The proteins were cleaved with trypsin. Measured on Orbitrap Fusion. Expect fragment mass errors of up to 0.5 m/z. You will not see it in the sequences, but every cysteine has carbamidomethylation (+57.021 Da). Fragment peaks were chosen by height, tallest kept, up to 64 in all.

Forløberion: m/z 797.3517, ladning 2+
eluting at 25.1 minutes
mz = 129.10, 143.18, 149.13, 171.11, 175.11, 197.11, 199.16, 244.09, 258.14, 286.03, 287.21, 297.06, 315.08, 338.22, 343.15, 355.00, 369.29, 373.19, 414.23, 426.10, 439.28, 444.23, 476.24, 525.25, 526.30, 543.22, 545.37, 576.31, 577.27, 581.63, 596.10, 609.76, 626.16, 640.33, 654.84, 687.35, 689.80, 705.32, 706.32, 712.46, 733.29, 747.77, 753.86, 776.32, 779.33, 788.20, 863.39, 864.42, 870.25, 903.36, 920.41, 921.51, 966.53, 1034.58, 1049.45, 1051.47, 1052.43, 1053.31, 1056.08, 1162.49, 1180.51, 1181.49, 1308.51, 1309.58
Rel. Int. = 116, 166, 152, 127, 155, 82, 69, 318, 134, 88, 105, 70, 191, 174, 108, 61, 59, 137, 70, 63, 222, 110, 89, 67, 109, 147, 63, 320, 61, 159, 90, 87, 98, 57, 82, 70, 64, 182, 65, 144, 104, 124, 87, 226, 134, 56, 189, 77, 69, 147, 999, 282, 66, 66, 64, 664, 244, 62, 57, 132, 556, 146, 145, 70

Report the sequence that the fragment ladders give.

The precursor ion (m/z 797.3517, charge 2+) has a neutral mass of 1592.689 Da.

The y ions, taken from the C-terminus, build up from water plus a proton (19.018):
y1 175.11: +156.09 = R
y2 338.22: +163.11 = Y
y3 439.28: +101.06 = T
y4 576.31: +137.03 = H
y5 705.32: +129.01 = E
y6 776.32: +71.00 = A
y7 863.39: +87.07 = S
y8 920.41: +57.02 = G
y9 1051.47: +131.06 = M
y10 1180.51: +129.04 = E
y? 1308.51: +128.00 = a gap that may be K/Q, or A + G (this step gives no order)
The gap from the last y ion to the whole peptide (MH+) is 285.19, which corresponds to a gap that may be E + R, or V + W (this step gives no order)

b series from the N-terminal end, starting value H+ (1.007):
b2 171.11: +170.10 = a gap that may be A + V, or G + L/I (this step gives no order)
b3 286.03: +114.92 = D
b4 343.15: +57.12 = G
b5 414.23: +71.08 = A
b6 543.22: +128.99 = E

Partial sequence: <170.10>DGAEMGSAEHTYR.

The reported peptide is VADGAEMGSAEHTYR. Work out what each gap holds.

Gap 170.10 -> VA (170.106)
Calculated mass 1592.689 Da; observed 1592.689 Da.

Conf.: 99%
Explained peaks: 143.18 a2 | 171.11 b2 | 175.11 y1 | 258.14 a3 | 286.03 b3 | 315.08 a4 | 338.22 y2 | 343.15 b4 | 414.23 b5 | 439.28 y3 | 525.25 b6-H2O | 526.30 y9++ | 543.22 b6 | 576.31 y4 | 577.27 y4 iso1 | 654.84 y12++ | 687.35 y5-H2O | 705.32 y5 | 706.32 y5 iso1 | 712.46 y13++ | 747.77 y14++ | 776.32 y6 | 863.39 y7 | 864.42 y7 iso1 | 903.36 y8-NH3 | 920.41 y8 | 921.51 y8 iso1 | 1051.47 y9 | 1052.43 y9 iso1 | 1162.49 y10-H2O | 1180.51 y10 | 1181.49 y10 iso1 | 1308.51 y12 | 1309.58 y12 iso1